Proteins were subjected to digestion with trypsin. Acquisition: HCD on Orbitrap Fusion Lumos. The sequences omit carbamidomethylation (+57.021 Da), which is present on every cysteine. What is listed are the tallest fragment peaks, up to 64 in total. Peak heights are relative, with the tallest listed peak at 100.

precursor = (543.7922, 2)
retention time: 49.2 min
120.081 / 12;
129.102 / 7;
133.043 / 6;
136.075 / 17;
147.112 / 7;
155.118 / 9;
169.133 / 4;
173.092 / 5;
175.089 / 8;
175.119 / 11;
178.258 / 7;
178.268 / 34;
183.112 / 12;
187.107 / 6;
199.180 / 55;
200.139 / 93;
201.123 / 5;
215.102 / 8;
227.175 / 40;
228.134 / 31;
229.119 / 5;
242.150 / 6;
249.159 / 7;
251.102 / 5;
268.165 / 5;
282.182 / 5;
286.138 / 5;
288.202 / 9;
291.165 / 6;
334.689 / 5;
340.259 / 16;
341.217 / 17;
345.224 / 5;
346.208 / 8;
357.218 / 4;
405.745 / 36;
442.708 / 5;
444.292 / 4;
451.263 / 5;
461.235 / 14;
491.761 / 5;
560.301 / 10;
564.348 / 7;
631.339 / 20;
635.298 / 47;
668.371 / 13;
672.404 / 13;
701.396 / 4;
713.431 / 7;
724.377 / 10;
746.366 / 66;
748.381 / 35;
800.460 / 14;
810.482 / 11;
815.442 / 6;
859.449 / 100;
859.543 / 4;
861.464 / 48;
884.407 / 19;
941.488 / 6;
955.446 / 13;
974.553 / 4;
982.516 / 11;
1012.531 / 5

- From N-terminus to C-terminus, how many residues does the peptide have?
  The peptide is 10 residues long.

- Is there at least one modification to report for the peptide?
  No, none.

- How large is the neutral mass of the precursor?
  With 1.00728 as the proton mass, (m/z − 1.00728) × 2 = 1085.570 Da.

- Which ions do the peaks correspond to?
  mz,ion
129.10,y1-H2O
147.11,y1
200.14,a2
201.12,y2-NH3
228.13,b2
286.14,int. DAV
341.22,b3
346.21,y3
461.24,y4
560.30,y5
631.34,y6
746.37,y7
859.45,y8

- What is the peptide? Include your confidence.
  NLLDAVDQAK
Confidence: 0.99
Probably mixed in: ATLQEVVGIR, charge 2, m/z 543.32; its peaks: b2 173.09, y1 175.12, y2 288.20, y3 345.22, y4 444.29, y6 672.40, y7 800.46